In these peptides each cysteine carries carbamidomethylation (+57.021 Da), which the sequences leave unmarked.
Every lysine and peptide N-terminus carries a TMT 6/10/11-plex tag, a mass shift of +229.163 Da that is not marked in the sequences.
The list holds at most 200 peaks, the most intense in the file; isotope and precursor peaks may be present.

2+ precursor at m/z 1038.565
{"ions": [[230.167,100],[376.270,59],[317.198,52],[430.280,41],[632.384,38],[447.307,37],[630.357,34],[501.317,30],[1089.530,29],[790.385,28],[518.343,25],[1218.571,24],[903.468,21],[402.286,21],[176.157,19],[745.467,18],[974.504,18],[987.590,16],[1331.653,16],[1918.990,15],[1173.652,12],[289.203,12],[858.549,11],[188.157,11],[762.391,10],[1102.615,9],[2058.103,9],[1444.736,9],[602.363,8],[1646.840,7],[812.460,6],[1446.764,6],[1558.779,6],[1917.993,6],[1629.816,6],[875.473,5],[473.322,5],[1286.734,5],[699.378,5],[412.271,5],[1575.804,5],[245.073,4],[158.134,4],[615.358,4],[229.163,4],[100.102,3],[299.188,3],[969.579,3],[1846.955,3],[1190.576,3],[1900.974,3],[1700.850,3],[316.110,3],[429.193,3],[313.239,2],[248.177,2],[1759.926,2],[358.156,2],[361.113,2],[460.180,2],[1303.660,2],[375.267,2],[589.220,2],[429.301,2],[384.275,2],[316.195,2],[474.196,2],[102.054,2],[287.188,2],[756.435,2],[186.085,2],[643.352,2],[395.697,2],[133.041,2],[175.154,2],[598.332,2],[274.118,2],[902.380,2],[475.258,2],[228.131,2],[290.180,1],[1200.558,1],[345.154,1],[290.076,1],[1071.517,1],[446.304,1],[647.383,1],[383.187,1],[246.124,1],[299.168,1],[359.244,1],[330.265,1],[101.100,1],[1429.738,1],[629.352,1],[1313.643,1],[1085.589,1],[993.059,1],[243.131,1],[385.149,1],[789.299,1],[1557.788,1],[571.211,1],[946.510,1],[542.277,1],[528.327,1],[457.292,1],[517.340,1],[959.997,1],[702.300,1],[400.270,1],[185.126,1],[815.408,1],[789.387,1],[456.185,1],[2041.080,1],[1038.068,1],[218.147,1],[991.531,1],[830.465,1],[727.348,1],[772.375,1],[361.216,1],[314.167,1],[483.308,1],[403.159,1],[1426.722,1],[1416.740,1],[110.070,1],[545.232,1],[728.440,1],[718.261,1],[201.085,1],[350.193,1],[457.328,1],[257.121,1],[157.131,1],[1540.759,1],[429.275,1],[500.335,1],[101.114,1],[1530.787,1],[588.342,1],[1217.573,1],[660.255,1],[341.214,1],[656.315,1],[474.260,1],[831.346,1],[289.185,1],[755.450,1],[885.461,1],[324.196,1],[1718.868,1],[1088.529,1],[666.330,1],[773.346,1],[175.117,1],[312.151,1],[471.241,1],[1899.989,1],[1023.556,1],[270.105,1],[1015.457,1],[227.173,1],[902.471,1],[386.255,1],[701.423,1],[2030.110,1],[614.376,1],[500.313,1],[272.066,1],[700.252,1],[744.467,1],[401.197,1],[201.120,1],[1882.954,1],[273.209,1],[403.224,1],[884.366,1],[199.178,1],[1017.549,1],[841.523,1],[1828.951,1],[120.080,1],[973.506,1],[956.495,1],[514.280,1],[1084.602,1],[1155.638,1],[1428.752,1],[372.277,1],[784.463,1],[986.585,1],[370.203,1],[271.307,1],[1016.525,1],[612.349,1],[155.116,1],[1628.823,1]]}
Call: SIAECLADELINAAK (confidence 0.99)
Modified residues: only the fixed ones
Chemical formula: C84[13C]8H156N20[15N]2O29S
Calculated mass: 2075.1338 Da
Backbone bonds with an ion: 14 of 14
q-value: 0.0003
Residues the ladder does not order: none
Fragment assignments: 102.054 is imm E, 133.041 is imm C(cam), 157.131 is int(IA-CO), 185.126 is int(IA), 186.085 is int(NA), 199.178 is int(LI-CO), 201.085 is int(AE), 227.173 is int(LI), 228.131 is int(IN), 230.167 is tag ion, 243.131 is int(EL), 245.073 is int(DE), 246.124 is int(CL-CO), 257.121 is int(NAA), 272.066 is int(EC-H2O), 274.118 is int(CL), 289.203 is a1, 290.076 is int(EC), 299.168 is int(INA), 314.167 is int(IAE), 316.110 is int(ADE), 317.198 is b1, 341.214 is int(LIN), 345.154 is int(CLA), 358.156 is int(DEL), 359.244 is y1-NH3, 361.113 is int(AEC), 370.203 is int(INAA), 376.270 is y1, 385.149 is int(ECL-H2O), 402.286 is a2, 403.159 is int(ECL), 412.271 is b2-H2O, 429.193 is int(LADE), 430.280 is b2, 447.307 is y2, 460.180 is int(CLAD), 471.241 is int(DELI), 473.322 is a3, 474.196 is int(IAEC), 483.308 is b3-H2O, 500.335 is y3-H2O, 501.317 is b3, 518.343 is y3, 602.363 is a4, 612.349 is b4-H2O, 614.376 is y4-H2O, 615.358 is y4-NH3, 630.357 is b4, 632.384 is y4, 728.440 is y5-NH3, 745.467 is y5, 762.391 is a5, 772.375 is b5-H2O, 790.385 is b5, 815.408 is y13-NH3^2, 841.523 is y6-NH3, 858.549 is y6, 875.473 is a6, 885.461 is b6-H2O, 903.468 is b6, 946.510 is a7, 956.495 is b7-H2O, 969.579 is y7-H2O, 974.504 is b7, 987.590 is y7, 1071.517 is b8-H2O, 1084.602 is y8-H2O, 1085.589 is y8-NH3, 1089.530 is b8, 1102.615 is y8, 1155.638 is y9-H2O, 1173.652 is y9, 1190.576 is a9, 1200.558 is b9-H2O, 1218.571 is b9, 1286.734 is y10, 1303.660 is a10, 1313.643 is b10-H2O, 1331.653 is b10, 1416.740 is a11, 1426.722 is b11-H2O, 1428.752 is y11-H2O, 1429.738 is y11-NH3, 1444.736 is b11, 1446.764 is y11, 1530.787 is a12, 1540.759 is b12-H2O, 1557.788 is y12-H2O, 1558.779 is b12, 1575.804 is y12, 1628.823 is y13-H2O, 1629.816 is b13, 1646.840 is y13, 1700.850 is b14, 1759.926 is y14

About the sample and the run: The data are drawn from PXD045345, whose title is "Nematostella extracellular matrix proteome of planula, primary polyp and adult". The specimen is from Nematostella vectensis. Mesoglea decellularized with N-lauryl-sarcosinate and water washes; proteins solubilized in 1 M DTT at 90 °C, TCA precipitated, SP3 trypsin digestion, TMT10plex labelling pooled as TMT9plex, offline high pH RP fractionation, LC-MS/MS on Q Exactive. The sample: material: decellularized mesoglea (extracellular matrix). Proteolysis was carried out with trypsin. Tandem mass spectra were obtained on Q Exactive.